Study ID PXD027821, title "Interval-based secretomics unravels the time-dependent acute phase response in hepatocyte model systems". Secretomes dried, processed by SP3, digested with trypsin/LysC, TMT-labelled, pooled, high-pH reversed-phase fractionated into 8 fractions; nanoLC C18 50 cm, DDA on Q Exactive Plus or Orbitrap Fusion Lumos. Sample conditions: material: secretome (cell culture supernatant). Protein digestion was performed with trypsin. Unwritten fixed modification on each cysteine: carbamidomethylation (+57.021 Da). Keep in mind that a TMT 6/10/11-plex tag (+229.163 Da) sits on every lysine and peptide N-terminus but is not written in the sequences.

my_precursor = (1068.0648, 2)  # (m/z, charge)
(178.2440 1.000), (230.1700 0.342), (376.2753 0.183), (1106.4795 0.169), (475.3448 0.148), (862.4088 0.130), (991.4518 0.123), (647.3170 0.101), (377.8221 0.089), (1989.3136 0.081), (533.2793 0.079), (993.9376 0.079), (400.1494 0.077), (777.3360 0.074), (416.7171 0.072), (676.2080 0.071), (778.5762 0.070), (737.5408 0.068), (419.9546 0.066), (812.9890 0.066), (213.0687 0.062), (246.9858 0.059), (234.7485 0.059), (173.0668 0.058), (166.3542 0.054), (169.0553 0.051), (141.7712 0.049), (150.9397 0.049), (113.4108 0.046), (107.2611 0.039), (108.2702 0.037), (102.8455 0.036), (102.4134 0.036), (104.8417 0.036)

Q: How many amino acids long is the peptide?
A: Peptide length = 15 residues.

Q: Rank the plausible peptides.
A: SSENSQEDQEVVVVK 99%

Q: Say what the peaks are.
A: 230.1700 -> cleaved tag, 376.2753 -> y1, 475.3448 -> y2, 533.2793 -> b3, 647.3170 -> b4, 862.4088 -> b6, 991.4518 -> b7, 1106.4795 -> b8

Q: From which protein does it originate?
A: Rho GTPase-activating protein 18 (ARHGAP18, Q8N392), residues 88 to 102.